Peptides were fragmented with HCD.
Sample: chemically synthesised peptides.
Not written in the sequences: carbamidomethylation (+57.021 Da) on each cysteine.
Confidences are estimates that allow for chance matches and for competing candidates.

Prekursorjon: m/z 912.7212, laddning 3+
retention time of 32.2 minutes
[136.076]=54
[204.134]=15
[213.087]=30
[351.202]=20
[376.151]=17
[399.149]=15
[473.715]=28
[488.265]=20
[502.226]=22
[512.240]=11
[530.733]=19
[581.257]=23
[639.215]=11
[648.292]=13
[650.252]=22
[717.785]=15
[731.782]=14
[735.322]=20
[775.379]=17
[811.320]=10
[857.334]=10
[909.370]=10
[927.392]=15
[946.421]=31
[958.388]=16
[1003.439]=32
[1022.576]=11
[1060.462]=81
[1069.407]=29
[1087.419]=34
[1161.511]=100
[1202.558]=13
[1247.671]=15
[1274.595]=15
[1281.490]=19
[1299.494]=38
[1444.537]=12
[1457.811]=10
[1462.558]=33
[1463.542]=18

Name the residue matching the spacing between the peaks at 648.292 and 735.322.
Measured gap 87.030 versus residue mass 87.032: a match to serine (S).

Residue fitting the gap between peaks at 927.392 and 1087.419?
Gap 160.027: cysteine (C) with carbamidomethylation, residue mass 160.031.

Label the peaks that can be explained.
| m/z | ion |
|---|---|
| 136.08 | imm(Y) |
| 204.13 | y2 |
| 213.09 | internal-PD |
| 351.20 | y3 |
| 376.15 | internal-PDY |
| 399.15 | b4-H2O |
| 473.72 | y8++ |
| 488.27 | y4 |
| 502.23 | y9++ |
| 512.24 | b5-H2O |
| 530.73 | y10++ |
| 581.26 | y11++ |
| 648.29 | y5 |
| 650.25 | b11++ |
| 731.78 | b12++ |
| 735.32 | y6 |
| 909.37 | b8-H2O |
| 927.39 | b8 |
| 946.42 | y8 |
| 1003.44 | y9 |
| 1060.46 | y10 |
| 1069.41 | b9-H2O |
| 1087.42 | b9 |
| 1161.51 | y11 |
| 1274.60 | y12 |
| 1281.49 | b11-H2O |
| 1299.49 | b11 |
| 1444.54 | b12-H2O |
| 1462.56 | b12 |

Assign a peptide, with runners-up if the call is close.
EGETLMHECPDYITGGPNSCHFGK
How sure: 0.99

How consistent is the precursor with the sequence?
Calculated m/z 912.7211 implies an error of +0.1 ppm.

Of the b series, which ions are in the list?
b8, b9, b11 and b12.

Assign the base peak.
That peak, m/z 1161.511, is y11: the last 11 residues (TGGPNSCHFGK), charge 1+.

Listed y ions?
y2, y3, y4, y5, y6, y8, y9, y10, y11 and y12.